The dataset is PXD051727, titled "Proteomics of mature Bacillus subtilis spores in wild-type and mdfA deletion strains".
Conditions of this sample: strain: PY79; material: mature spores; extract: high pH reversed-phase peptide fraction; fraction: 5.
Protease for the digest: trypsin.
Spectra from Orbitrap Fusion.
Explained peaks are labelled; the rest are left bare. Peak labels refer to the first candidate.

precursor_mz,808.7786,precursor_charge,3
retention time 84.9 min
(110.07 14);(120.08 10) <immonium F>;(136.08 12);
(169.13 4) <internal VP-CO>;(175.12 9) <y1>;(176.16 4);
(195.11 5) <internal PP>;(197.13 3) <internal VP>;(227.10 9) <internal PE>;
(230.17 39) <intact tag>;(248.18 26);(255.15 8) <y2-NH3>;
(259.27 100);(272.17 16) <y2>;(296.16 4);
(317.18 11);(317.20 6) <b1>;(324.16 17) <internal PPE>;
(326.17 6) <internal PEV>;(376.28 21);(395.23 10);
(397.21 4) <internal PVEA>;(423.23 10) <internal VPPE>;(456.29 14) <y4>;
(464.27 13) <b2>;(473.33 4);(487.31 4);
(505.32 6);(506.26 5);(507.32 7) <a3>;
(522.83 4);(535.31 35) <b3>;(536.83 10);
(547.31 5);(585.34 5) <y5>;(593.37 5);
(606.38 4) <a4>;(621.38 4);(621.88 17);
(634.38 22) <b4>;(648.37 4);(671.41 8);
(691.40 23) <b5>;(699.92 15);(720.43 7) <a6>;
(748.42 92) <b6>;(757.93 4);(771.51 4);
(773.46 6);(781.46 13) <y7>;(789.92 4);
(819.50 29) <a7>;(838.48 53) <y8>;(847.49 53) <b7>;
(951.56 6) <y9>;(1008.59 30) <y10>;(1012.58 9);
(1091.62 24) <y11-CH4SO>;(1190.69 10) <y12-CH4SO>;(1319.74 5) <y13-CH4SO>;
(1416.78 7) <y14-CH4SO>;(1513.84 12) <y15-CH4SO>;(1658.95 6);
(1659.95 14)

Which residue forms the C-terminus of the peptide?
It is arginine (R).

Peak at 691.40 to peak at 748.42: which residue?
Here the gap is 57.02, a match for glycine (G) with its residue mass of 57.02.

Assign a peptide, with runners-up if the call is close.
- [+229.1629]-SFAVGGVPPEVM[+15.9949]GIGPVEAIPR (99%)

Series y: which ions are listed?
y1, y2, y4, y5, y7, y8, y9 and y10.